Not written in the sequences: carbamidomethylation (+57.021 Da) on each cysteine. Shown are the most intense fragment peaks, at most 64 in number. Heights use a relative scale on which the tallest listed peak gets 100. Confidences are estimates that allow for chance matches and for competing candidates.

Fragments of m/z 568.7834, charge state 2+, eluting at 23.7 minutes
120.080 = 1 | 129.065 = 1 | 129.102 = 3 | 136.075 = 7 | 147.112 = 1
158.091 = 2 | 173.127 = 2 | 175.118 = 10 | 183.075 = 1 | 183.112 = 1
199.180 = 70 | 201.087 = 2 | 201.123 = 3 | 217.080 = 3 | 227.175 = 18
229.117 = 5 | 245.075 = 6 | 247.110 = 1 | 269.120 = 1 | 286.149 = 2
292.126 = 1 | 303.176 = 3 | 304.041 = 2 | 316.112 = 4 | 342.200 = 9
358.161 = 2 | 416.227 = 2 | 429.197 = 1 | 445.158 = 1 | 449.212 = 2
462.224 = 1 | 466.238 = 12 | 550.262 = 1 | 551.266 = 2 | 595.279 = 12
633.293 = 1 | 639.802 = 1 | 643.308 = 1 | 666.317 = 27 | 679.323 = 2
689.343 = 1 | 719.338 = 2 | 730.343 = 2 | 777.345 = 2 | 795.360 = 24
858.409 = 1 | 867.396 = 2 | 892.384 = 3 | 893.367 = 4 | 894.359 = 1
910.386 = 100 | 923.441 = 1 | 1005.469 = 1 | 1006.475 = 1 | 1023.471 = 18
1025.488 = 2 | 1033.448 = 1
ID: LLDEAEYQR, secure, 99%
Mods: none | Elemental formula: C49H77N13O18 | Calculated monoisotopic mass: 1135.5510 Da | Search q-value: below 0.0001 | Taxon: Caenorhabditis elegans | Order not shown by the fragments: none
Peak annotations:
120.080 = 1 [unassigned] | 129.065 = 1 [unassigned] | 129.102 = 3 [unassigned] | 136.075 = 7 [Y immonium] | 147.112 = 1 [unassigned]
158.091 = 2 [y1-NH3+] | 173.127 = 2 [unassigned] | 175.118 = 10 [y1+] | 183.075 = 1 [EA-H2O internal] | 183.112 = 1 [unassigned]
199.180 = 70 [a2+] | 201.087 = 2 [EA internal] | 201.123 = 3 [LD-CO internal] | 217.080 = 3 [DE-CO internal] | 227.175 = 18 [b2+]
229.117 = 5 [LD internal] | 245.075 = 6 [DE internal] | 247.110 = 1 [unassigned] | 269.120 = 1 [unassigned] | 286.149 = 2 [y2-NH3+]
292.126 = 1 [YQ internal] | 303.176 = 3 [y2+] | 304.041 = 2 [unassigned] | 316.112 = 4 [DEA internal] | 342.200 = 9 [b3+]
358.161 = 2 [LDE internal] | 416.227 = 2 [unassigned] | 429.197 = 1 [LDEA internal] | 445.158 = 1 [DEAE internal] | 449.212 = 2 [y3-NH3+]
462.224 = 1 [unassigned] | 466.238 = 12 [y3+] | 550.262 = 1 [unassigned] | 551.266 = 2 [unassigned] | 595.279 = 12 [y4+]
633.293 = 1 [unassigned] | 639.802 = 1 [unassigned] | 643.308 = 1 [unassigned] | 666.317 = 27 [y5+] | 679.323 = 2 [unassigned]
689.343 = 1 [unassigned] | 719.338 = 2 [unassigned] | 730.343 = 2 [unassigned] | 777.345 = 2 [y6-H2O+] | 795.360 = 24 [y6+]
858.409 = 1 [unassigned] | 867.396 = 2 [unassigned] | 892.384 = 3 [y7-H2O+] | 893.367 = 4 [y7-NH3+] | 894.359 = 1 [unassigned]
910.386 = 100 [y7+] | 923.441 = 1 [unassigned] | 1005.469 = 1 [unassigned] | 1006.475 = 1 [unassigned] | 1023.471 = 18 [y8+]
1025.488 = 2 [unassigned] | 1033.448 = 1 [unassigned]

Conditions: The sample material stems from Caenorhabditis elegans. Sample details: material: embryos; treatment: heat stress (26 °C); extract: GFP-Trap immunoprecipitation. Digestion protease: trypsin. Acquired on Orbitrap Exploris 480 with HCD.